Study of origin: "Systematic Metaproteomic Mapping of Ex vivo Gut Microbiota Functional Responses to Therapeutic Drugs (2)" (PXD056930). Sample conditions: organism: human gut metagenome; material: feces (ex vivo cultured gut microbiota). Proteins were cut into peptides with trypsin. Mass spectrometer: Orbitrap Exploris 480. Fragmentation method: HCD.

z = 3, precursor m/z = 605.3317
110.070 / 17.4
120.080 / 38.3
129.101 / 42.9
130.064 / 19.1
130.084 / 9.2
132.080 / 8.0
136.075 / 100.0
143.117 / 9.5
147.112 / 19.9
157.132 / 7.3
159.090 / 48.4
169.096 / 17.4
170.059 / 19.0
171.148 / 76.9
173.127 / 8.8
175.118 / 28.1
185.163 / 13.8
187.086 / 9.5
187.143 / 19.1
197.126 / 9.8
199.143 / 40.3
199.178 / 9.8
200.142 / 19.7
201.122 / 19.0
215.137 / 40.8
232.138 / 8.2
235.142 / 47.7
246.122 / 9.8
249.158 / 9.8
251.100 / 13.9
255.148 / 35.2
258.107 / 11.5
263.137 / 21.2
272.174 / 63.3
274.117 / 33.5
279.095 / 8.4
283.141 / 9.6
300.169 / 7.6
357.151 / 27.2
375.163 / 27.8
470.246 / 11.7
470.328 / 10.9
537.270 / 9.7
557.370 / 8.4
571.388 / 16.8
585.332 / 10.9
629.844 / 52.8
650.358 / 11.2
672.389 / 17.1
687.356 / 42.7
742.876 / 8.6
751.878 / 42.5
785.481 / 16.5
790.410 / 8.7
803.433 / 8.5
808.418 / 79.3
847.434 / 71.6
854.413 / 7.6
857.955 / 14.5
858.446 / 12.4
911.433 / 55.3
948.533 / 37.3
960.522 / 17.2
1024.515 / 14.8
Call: VVIEN[Deamidated]GRLEAFPEIAR (near certain, 99%)
Modifications: deamidation on N5; Theoretical neutral mass: 1812.9734 Da; Precursor error: -0.1 ppm; Cleavages seen: 8 of 15; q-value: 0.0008; Observed mass: 1812.973 Da; Order not shown by the fragments: G6-E9, A10-F11, P12-A15
Assignments:
120.080 imm F
171.148 a2+
175.118 y1+
199.143 b2+
585.332 y5+
629.844 y11++
687.356 y12++
742.876 y13-H2O++
751.878 y13++
803.433 y7+
808.418 y14++
857.955 y15++